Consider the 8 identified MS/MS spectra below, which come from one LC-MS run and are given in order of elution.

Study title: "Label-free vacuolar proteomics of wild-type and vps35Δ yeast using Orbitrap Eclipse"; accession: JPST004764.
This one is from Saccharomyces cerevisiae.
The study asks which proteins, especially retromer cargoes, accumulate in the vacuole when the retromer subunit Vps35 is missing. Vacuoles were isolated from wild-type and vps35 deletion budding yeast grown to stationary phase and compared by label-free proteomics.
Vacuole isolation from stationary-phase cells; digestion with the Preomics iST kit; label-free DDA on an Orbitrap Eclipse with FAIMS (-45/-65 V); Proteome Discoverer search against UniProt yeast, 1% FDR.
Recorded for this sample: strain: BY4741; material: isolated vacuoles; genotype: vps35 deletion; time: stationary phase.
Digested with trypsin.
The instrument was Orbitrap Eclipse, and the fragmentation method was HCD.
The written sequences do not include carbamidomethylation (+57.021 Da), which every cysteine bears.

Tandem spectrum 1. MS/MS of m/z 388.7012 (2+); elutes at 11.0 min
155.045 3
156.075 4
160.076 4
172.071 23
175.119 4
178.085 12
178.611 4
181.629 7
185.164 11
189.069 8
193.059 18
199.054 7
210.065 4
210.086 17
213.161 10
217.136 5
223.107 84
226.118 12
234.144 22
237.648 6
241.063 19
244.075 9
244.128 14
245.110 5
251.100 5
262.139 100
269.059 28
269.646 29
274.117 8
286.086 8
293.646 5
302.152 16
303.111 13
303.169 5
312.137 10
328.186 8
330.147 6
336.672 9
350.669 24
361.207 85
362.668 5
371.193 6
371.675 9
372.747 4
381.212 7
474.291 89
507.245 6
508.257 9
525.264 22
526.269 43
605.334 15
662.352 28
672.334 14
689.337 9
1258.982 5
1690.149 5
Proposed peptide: NGMIVDK
ID confidence: 0.99
Matched intensity: 47%; Backbone bonds with an ion: 5 of 6; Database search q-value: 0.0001
Fragment annotation:
| m/z | ion |
|---|---|
| 262.14 | y2 |
| 361.21 | y3 |
| 474.29 | y4 |
| 237.65 | y4(2+) |
| 605.33 | y5 |
| 303.17 | y5(2+) |
| 662.35 | y6 |
| 172.07 | b2 |
| 303.11 | b3 |
| 244.13 | y2-H2O |
| 245.11 | y2-NH3 |
| 155.05 | b2-NH3 |
| 286.09 | b3-NH3 |
| 185.16 | IV-CO internal |
| 189.07 | GM internal |
| 213.16 | IV internal |
| 302.15 | GMI internal |
| 328.19 | IVD internal |

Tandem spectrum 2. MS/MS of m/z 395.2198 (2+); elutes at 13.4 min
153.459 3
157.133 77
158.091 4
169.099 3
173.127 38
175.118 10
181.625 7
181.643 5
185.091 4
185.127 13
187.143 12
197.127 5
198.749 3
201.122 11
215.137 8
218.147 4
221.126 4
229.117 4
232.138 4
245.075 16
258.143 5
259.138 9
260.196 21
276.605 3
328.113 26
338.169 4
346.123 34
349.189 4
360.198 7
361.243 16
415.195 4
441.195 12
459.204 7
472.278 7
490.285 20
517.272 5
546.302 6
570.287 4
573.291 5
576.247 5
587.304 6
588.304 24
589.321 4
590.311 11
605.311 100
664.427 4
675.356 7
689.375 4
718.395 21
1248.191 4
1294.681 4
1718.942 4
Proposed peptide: ALDETIK
ID confidence: 0.99
Matched intensity: 64%; Backbone bonds with an ion: 5 of 6; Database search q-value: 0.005
Fragment annotation:
| m/z | ion |
|---|---|
| 260.20 | y2 |
| 361.24 | y3 |
| 490.29 | y4 |
| 605.31 | y5 |
| 718.40 | y6 |
| 185.13 | b2 |
| 472.28 | y4-H2O |
| 587.30 | y5-H2O |
| 157.13 | a2 |
| 187.14 | TI-CO internal |
| 197.13 | TI-H2O internal |
| 201.12 | LD-CO internal |
| 215.14 | TI internal |
| 229.12 | LD internal |
| 245.08 | DE internal |
| 328.11 | DET-H2O internal |
| 346.12 | DET internal |
| 459.20 | LDET internal |

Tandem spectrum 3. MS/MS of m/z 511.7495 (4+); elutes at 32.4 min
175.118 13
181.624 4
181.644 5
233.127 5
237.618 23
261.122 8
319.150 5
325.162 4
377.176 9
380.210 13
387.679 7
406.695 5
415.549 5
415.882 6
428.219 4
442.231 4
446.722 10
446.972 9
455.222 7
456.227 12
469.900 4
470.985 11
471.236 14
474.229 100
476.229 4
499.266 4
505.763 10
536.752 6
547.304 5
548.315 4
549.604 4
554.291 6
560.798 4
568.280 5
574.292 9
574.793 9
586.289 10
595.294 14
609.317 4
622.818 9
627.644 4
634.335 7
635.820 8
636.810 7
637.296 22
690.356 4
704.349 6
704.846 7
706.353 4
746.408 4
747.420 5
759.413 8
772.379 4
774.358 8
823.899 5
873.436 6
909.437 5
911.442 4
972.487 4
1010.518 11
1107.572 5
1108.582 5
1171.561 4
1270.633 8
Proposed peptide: YPHFQVHYVVHYPSDR
ID confidence: 0.99
Matched intensity: 69%; Backbone bonds with an ion: 12 of 15; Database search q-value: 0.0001
Fragment annotation:
| m/z | ion |
|---|---|
| 175.12 | y1 |
| 377.18 | y3 |
| 474.23 | y4 |
| 237.62 | y4(2+) |
| 637.30 | y5 |
| 319.15 | y5(2+) |
| 774.36 | y6 |
| 387.68 | y6(2+) |
| 972.49 | y8 |
| 568.28 | y9(2+) |
| 636.81 | y10(2+) |
| 823.90 | y13(2+) |
| 549.60 | y13(3+) |
| 595.29 | y14(3+) |
| 446.72 | y14(4+) |
| 627.64 | y15(3+) |
| 470.99 | y15(4+) |
| 261.12 | b2 |
| 772.38 | b6 |
| 909.44 | b7 |
| 455.22 | b7(2+) |
| 536.75 | b8(2+) |
| 1171.56 | b9 |
| 586.29 | b9(2+) |
| 1270.63 | b10 |
| 635.82 | b10(2+) |
| 704.35 | b11(2+) |
| 469.90 | b11(3+) |
| 456.23 | y4-H2O |
| 233.13 | a2 |
| 499.27 | VHYV internal |
| 609.32 | PHFQV internal |
| 446.97 | y14(4+) isotope |
| 471.24 | y15(4+) isotope |
| 704.85 | b11(2+) isotope |

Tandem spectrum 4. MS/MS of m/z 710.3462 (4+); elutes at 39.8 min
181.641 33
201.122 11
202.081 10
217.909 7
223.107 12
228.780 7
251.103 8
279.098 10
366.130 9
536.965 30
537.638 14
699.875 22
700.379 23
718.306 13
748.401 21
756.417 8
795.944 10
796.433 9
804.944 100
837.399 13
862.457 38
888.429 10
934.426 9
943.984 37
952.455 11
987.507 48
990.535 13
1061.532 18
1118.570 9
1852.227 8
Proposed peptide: LSNSSDNFSYDPLTGHINKPQFQTK
ID confidence: 0.90
Matched intensity: 76%; Backbone bonds with an ion: 10 of 24; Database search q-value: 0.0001
Fragment annotation:
| m/z | ion |
|---|---|
| 748.40 | y6 |
| 990.54 | y8 |
| 699.88 | y12(2+) |
| 756.42 | y13(2+) |
| 804.94 | y14(2+) |
| 536.97 | y14(3+) |
| 862.46 | y15(2+) |
| 943.98 | y16(2+) |
| 987.51 | y17(2+) |
| 201.12 | b2 |
| 718.31 | b7 |
| 795.94 | y14-H2O(2+) |
| 796.43 | y14-NH3(2+) |
| 202.08 | SN internal |
| 223.11 | SY-CO internal |
| 251.10 | SY internal |
| 279.10 | YD internal |
| 366.13 | SYD internal |
| 700.38 | y12(2+) isotope |

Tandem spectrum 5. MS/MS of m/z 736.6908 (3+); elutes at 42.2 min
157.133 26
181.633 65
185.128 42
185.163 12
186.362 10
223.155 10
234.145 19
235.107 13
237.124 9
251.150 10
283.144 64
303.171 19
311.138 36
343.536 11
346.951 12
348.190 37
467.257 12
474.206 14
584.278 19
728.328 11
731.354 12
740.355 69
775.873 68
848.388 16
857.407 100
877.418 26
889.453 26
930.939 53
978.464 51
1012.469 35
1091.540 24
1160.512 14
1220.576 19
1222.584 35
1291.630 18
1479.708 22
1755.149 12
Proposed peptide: LAYFYASTAELTHTNYQSK
ID confidence: 0.99
Matched intensity: 71%; Backbone bonds with an ion: 12 of 18; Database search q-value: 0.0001
Fragment annotation:
| m/z | ion |
|---|---|
| 234.15 | y2 |
| 740.36 | y6 |
| 877.42 | y7 |
| 978.46 | y8 |
| 1091.54 | y9 |
| 1220.58 | y10 |
| 1291.63 | y11 |
| 1479.71 | y13 |
| 775.87 | y14(2+) |
| 857.41 | y15(2+) |
| 930.94 | y16(2+) |
| 1012.47 | y17(2+) |
| 185.13 | b2 |
| 348.19 | b3 |
| 731.35 | y13-H2O(2+) |
| 848.39 | y15-H2O(2+) |
| 157.13 | a2 |
| 235.11 | AY internal |
| 283.14 | YF-CO internal |
| 311.14 | YF internal |

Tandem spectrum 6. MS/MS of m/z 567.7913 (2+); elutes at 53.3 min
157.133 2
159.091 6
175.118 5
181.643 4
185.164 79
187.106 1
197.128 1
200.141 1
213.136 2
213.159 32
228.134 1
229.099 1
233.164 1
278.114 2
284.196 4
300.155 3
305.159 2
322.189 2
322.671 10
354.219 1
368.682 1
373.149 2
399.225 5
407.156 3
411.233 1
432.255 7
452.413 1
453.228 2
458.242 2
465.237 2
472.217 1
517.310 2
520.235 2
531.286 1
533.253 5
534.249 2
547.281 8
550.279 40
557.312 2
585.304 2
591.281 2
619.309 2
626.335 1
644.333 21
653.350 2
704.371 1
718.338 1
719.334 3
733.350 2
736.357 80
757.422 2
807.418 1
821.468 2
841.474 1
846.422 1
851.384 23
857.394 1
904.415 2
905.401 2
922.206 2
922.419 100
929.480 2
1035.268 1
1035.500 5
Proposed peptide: VIADWPMFR
ID confidence: 0.99
Matched intensity: 80%; Backbone bonds with an ion: 8 of 8; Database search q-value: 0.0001
Fragment annotation:
| m/z | ion |
|---|---|
| 175.12 | y1 |
| 322.19 | y2 |
| 453.23 | y3 |
| 550.28 | y4 |
| 736.36 | y5 |
| 368.68 | y5(2+) |
| 851.38 | y6 |
| 922.42 | y7 |
| 1035.50 | y8 |
| 213.16 | b2 |
| 284.20 | b3 |
| 399.23 | b4 |
| 585.30 | b5 |
| 305.16 | y2-NH3 |
| 533.25 | y4-NH3 |
| 719.33 | y5-NH3 |
| 904.42 | y7-H2O |
| 905.40 | y7-NH3 |
| 185.16 | a2 |
| 229.10 | PM internal |
| 300.16 | IAD internal |
| 373.15 | ADW internal |
| 159.09 | imm W |

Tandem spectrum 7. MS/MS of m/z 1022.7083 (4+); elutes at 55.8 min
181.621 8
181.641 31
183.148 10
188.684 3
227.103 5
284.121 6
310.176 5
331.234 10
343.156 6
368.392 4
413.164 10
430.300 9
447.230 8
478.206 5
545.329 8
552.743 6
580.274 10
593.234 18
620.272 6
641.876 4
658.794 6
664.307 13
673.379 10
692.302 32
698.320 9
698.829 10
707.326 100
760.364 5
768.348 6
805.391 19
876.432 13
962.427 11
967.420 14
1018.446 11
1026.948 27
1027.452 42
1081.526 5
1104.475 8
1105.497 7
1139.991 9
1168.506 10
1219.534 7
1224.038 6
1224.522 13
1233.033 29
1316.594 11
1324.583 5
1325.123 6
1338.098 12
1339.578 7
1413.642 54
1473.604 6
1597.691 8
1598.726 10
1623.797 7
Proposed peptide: EALEHPYLQTYHDPNDEPEGEPIPPSFFEFDHYK
ID confidence: 0.90
Matched intensity: 64%; Backbone bonds with an ion: 12 of 33; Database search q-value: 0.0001
Fragment annotation:
| m/z | ion |
|---|---|
| 310.18 | y2 |
| 447.23 | y3 |
| 1219.53 | y9 |
| 1316.59 | y10 |
| 658.79 | y10(2+) |
| 1413.64 | y11 |
| 707.33 | y11(2+) |
| 1623.80 | y13 |
| 580.27 | b5 |
| 1081.53 | b9 |
| 962.43 | b16(2+) |
| 1026.95 | b17(2+) |
| 1139.99 | b19(2+) |
| 1168.51 | b20(2+) |
| 1233.03 | b21(2+) |
| 1338.10 | b23(2+) |
| 692.30 | y5-NH3 |
| 967.42 | y7-H2O |
| 698.32 | y11-H2O(2+) |
| 1224.04 | b21-H2O(2+) |
| 1224.52 | b21-NH3(2+) |
| 1018.45 | parent-NH3(4+) |
| 227.10 | EP internal |
| 284.12 | PEG internal |
| 413.16 | EPEG internal |
| 1027.45 | b17(2+) isotope |

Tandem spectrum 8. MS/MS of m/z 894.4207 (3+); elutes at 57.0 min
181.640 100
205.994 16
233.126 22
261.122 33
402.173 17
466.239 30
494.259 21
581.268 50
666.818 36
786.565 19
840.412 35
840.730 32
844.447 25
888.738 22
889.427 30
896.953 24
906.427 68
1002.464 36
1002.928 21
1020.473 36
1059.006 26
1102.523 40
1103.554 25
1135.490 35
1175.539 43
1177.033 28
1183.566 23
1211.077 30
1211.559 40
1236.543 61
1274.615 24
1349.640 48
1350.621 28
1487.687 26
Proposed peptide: YPAFSINSDTVHLTDNPLDDYQR
ID confidence: 0.90
Matched intensity: 48%; Backbone bonds with an ion: 9 of 22; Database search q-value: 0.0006
Fragment annotation:
| m/z | ion |
|---|---|
| 466.24 | y3 |
| 581.27 | y4 |
| 906.43 | y7 |
| 1020.47 | y8 |
| 1135.49 | y9 |
| 1236.54 | y10 |
| 1349.64 | y11 |
| 1175.54 | y20(2+) |
| 1211.08 | y21(2+) |
| 261.12 | b2 |
| 666.82 | b12(2+) |
| 1002.46 | y8-H2O |
| 233.13 | a2 |
| 888.74 | parent-NH3(3+) |